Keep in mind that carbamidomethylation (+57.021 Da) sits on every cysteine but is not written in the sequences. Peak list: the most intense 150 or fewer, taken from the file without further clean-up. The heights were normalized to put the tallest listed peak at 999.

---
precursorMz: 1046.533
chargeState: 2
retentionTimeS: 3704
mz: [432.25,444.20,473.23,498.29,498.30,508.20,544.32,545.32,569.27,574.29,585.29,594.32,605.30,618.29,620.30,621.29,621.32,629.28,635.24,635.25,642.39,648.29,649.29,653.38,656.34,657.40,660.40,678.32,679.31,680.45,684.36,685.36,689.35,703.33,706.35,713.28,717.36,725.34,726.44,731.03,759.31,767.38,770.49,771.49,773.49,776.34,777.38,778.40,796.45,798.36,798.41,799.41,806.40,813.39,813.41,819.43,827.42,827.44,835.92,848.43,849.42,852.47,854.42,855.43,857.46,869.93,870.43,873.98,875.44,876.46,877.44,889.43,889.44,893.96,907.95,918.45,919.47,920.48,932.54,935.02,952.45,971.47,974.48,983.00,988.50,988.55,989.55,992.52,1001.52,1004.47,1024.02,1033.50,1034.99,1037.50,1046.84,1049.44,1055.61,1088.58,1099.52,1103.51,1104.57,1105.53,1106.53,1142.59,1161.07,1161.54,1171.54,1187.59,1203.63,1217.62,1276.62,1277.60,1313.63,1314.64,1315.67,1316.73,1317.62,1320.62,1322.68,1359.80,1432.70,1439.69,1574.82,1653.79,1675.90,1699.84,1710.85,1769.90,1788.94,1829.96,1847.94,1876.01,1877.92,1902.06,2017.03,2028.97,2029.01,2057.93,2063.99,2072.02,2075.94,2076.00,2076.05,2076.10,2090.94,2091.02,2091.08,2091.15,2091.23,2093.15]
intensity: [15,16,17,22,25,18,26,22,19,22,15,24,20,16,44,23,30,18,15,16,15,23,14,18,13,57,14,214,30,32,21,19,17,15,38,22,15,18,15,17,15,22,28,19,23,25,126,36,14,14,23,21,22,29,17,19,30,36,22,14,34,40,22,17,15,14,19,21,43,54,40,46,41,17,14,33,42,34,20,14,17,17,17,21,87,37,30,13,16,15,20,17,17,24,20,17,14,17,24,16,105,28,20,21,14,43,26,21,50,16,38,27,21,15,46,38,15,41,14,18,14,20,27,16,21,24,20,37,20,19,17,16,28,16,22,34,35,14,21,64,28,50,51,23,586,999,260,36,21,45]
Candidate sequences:
* FLEEEQLVDLVVGPDAYR (0.90)
Molecular formula: C95H146N22O31 | Theoretical neutral mass: 2091.0524 Da | Intensity explained: 17% | Backbone bonds with an ion: 8 of 17 | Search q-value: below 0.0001 | Protein: tRNA-2-methylthio-N(6)-dimethylallyladenosine synthase (miaB, A0A3M7LDP1) | Organism: Chryseobacterium nematophagum | Observed mass: 2091.051 Da | Residues the ladder does not order: F1-E5, G13-R18
Peak annotations: 678.32 = y6 | 777.38 = y7 +V | 876.46 = y8 +V | 1104.57 = y10 +DL | 1203.63 = y11 +V | 1316.73 = y12 +L | 648.29 = b5 | 776.34 = b6 +Q | 889.43 = b7 +L | 988.50 = b8 +V | 1103.51 = b9 +D | 1315.67 = b11 +LV | 778.40 = y14-H2O^2 | 907.95 = y16-NH3^2 | 759.31 = b6-NH3 | 971.47 = b8-NH3 | 620.30 = a5 | 649.29 = b5 M+1

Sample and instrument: The analysed material came from Chryseobacterium nematophagum. Proteolytic enzyme: trypsin. Source instrument: timsTOF HT.